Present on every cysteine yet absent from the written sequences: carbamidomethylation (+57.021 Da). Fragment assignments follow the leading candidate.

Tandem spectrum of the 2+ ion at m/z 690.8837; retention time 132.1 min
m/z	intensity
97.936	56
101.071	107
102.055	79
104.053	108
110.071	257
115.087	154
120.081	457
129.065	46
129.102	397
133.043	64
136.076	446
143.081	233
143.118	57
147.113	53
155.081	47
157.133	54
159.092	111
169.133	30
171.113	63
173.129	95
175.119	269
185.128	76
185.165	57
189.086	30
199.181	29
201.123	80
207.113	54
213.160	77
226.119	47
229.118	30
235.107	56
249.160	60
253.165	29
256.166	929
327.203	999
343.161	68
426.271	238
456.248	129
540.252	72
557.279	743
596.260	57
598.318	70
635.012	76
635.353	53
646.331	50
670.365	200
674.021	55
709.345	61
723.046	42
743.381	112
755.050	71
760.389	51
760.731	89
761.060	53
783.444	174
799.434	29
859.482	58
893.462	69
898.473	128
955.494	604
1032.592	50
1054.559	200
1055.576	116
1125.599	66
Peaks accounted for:
175.119 y1 +R
557.279 y5
670.365 y6 +L
783.444 y7 +L
898.473 y8 +D
955.494 y9 +G
1054.559 y10 +V
1125.599 y11 +A
143.081 b1 +[Carbamyl]-V
256.166 b2 +L
327.203 b3 +A
426.271 b4 +V
598.318 b6 +GD
540.252 y5-NH3
115.087 a1
143.118 int. AV-CO
157.133 int. LA-CO
171.113 int. AV
185.128 int. LA
201.123 int. DL-CO
229.118 int. DL
343.161 int. AVGD
Peptide call: [Carbamyl]-VLAVGDLLPNGNR
Est. probability: 90%
Modified residues: carbamylation on the N-terminus
Formula: C59H101N19O19
Calculated mass: 1379.7521 Da
Intensity explained: 58%
Protein's organism: Nematostella vectensis
Observed mass: 1379.753 Da
Order taken from the database: P9-N12

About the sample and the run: Sample origin: Nematostella vectensis. Digestion was done with trypsin. The peptide ions were fragmented by HCD; the mass spectrometer was Q Exactive.